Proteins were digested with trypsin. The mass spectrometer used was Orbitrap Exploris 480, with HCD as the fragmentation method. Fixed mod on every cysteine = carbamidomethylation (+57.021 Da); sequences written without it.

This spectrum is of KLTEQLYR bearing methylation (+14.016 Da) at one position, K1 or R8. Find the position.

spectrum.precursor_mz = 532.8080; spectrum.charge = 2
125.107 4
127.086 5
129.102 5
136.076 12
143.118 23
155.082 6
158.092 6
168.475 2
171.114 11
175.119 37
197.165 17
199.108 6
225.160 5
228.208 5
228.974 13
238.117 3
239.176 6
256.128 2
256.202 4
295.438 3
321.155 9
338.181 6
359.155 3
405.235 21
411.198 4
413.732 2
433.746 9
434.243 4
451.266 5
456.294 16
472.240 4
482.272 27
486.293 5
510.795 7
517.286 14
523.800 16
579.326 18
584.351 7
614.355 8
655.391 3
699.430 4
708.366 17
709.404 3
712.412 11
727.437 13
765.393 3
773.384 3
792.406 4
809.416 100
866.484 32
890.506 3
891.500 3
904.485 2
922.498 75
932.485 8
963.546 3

The modification sits at K1, so the peptide is K[+14.0157]LTEQLYR. It is K1, and not R8, that fits y(1) at 175.119, y(6) at 809.416 and y(7) at 922.498.

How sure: 90%
Marked peaks: 809.416: y(6) | 922.498: y(7) | 175.119: y(1) | 579.326: y(4) | 708.366: y(5) | 523.800: prec-H2O(2+) | 727.437: b(6) | 136.076: immonium Y | 321.155: y(2)-NH3 | 614.355: b(5) | 338.181: y(2) | 158.092: y(1)-NH3 | 239.176: b(2)-NH3 | 228.208: a(2) | 486.293: b(4) | 451.266: y(3) | 256.202: b(2) | 434.243: y(3)-NH3 | 472.240: int(LTEQ) | 359.155: int(TEQ) | 890.506: b(7) | 904.485: y(7)-H2O